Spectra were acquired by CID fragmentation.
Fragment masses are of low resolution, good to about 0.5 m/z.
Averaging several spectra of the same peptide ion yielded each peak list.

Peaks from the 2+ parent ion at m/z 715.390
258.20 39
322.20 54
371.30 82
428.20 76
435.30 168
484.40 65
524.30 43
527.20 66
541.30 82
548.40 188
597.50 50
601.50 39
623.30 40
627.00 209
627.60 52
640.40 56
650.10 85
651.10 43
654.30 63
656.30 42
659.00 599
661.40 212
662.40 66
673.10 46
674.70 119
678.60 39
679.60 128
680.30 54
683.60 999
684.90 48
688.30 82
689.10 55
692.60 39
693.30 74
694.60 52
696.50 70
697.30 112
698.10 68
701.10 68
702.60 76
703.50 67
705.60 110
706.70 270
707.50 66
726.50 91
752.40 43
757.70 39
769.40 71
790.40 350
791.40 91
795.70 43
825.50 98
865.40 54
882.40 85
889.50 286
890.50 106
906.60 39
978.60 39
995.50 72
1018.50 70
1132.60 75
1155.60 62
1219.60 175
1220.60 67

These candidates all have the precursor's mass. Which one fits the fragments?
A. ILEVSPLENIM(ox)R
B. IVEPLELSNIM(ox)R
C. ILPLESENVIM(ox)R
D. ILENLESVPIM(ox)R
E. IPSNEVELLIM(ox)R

Answer: E (IPSNEVELLIM(ox)R). Matched b and y ions by option: 7 for A, 4 for B, 4 for C, 4 for D and 15 for E.

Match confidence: confident
Fragment ions: y2 322.20, y3 435.30, y4 548.40, y5 661.40, y6 790.40, y7 889.50, y8 1018.50, y9 1132.60, y10 1219.60, y11^2 659.00, b5 541.30, b6 640.40, b7 769.40, b8 882.40, b9 995.50, b5-NH3 524.30, b6-NH3 623.30, b7-NH3 752.40, b8-NH3 865.40, b9-NH3 978.60, prec-H2O^2 706.70, y5 13C 662.40, y6 13C 791.40, y7 13C 890.50, y10 13C 1220.60